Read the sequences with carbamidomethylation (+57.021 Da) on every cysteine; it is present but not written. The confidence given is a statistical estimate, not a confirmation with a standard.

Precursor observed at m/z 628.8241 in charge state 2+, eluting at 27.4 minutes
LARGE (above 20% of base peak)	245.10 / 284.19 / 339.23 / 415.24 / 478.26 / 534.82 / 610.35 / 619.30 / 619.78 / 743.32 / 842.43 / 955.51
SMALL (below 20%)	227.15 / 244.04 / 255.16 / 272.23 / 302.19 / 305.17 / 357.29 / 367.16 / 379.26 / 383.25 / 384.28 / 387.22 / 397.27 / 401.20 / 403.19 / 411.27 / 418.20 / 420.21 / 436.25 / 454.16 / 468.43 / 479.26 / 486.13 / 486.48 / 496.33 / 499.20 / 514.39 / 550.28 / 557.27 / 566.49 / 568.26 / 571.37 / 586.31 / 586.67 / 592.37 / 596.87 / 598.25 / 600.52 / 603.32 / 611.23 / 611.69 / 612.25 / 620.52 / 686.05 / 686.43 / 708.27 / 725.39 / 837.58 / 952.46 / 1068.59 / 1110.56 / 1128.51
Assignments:
| m/z | ion |
|---|---|
| 305.17 | y3 +GTK |
| 420.21 | y4 +D |
| 557.27 | y5 +H |
| 686.43 | y6 +E |
| 743.32 | y7 +G |
| 842.43 | y8 +V |
| 955.51 | y9 +L |
| 478.26 | y9²⁺ |
| 1068.59 | y10 +I |
| 534.82 | y10²⁺ |
| 302.19 | b3 +STI |
| 415.24 | b4 +L |
| 514.39 | b5 +V |
| 571.37 | b6 +G |
| 837.58 | b8 +EH |
| 952.46 | b9 +D |
| 1110.56 | b11 +GT |
| 403.19 | y4-NH3 |
| 725.39 | y7-H2O |
| 284.19 | b3-H2O |
| 397.27 | b4-H2O |
| 496.33 | b5-H2O |
| 387.22 | a4 |
| 619.78 | parent-H2O²⁺ |
What it could be:
  STILVGEHDGTK	99%
Modified residues: none
Formula: C53H89N15O20
Matched intensity: 60%
Bond coverage: 9 of 11
Observed mass: 1255.634 Da
Order taken from the database: S1-T2, G10-T11

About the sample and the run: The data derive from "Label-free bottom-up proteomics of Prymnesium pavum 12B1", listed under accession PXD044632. Biological source: Prymnesium parvum. Sample details: strain: 12B1; material: lyophilized cell pellet; extract: tryptic peptides (urea/SDS lysate). Protein cleavage by trypsin. MS/MS on Orbitrap Fusion, fragmentation by CID. Fragment masses are of low resolution, good to about 0.5 m/z.